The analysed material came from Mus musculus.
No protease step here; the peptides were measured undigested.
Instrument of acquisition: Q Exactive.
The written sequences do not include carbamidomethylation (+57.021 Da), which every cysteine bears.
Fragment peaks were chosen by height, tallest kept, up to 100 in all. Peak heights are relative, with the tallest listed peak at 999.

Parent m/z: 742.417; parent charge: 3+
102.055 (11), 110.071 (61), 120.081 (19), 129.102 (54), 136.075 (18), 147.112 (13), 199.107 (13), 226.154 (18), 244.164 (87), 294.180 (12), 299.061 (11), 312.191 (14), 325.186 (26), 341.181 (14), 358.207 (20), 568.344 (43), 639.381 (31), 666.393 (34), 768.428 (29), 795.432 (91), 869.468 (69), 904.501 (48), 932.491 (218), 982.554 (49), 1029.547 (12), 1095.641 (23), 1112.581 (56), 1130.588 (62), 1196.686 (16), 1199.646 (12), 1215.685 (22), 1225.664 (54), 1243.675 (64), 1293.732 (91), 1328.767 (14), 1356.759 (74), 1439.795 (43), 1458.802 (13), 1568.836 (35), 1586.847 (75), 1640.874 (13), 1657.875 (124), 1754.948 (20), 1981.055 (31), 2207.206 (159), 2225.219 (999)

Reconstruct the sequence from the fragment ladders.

The precursor at m/z 742.417, charge 3+, has a neutral mass of 2224.229 Da.

Starting from water plus a proton (19.018), the y series reads from the C-terminus:
y1 147.112: +128.094 = K
y2 244.164: +97.052 = P
y3 358.207: +114.043 = N
y5 568.344: +210.137 = a gap that may be L/I + P (this step gives no order)
y6 639.381: +71.037 = A
y7 768.428: +129.047 = E
y8 869.468: +101.040 = T
y9 982.554: +113.086 = L/I
y10 1095.641: +113.087 = L/I
y11 1196.686: +101.045 = T
y12 1293.732: +97.046 = P
Whole peptide (MH+) minus the last y ion: 931.50 = a gap that this step does not resolve

b-ion series, N-terminus onward, starting at 1.007 (a proton):
b 666.393: +665.386 = a gap that this step does not resolve
b 795.432: +129.039 = E
b 932.491: +137.059 = H
b 1029.547: +97.056 = P
b 1130.588: +101.041 = T
b 1243.675: +113.087 = L/I
b 1356.759: +113.084 = L/I
b 1586.847: +230.088 = a gap that may be E + T (this step gives no order)
b 1657.875: +71.028 = A
b 1754.948: +97.073 = P

Between the cleavages of b 1754.948 and y 358.207, by the precursor mass: 113.09 = L/I

Together the steps give <665.386>EHPTLLTEAPLNPK, with each open stretch written as its mass. Leu and Ile weigh the same, so both are written L.

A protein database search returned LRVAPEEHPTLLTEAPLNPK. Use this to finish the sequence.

- LRVAPE: calculated 665.386, observed 665.386
The peptide's calculated mass is 2224.222 Da.

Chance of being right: 0.99
What each peak is: 2225.219: precursor, 932.491: b8, 1657.875: b15, 1293.732: y12, 795.432: b7, 244.164: y2, 1586.847: b14, 1356.759: b12, 869.468: y8, 1243.675: b11, 1130.588: b10, 110.071: imm(H), 1112.581: b10-H2O, 1225.664: b11-H2O, 129.102: y1-H2O, 982.554: y9, 904.501: a8, 568.344: y5, 1439.795: b13-H2O, 1568.836: b14-H2O, 666.393: b6, 639.381: y6, 768.428: y7, 325.186: b6-NH3++, 1095.641: y10, 1215.685: a11, 358.207: y3, 1754.948: b16, 226.154: y2-H2O, 1196.686: y11, 1328.767: a12, 341.181: y3-NH3, 312.191: int PTL, 1640.874: b15-NH3, 199.107: int PT, 147.112: y1, 294.180: int PTL-H2O, 1029.547: b9, 102.055: imm(E)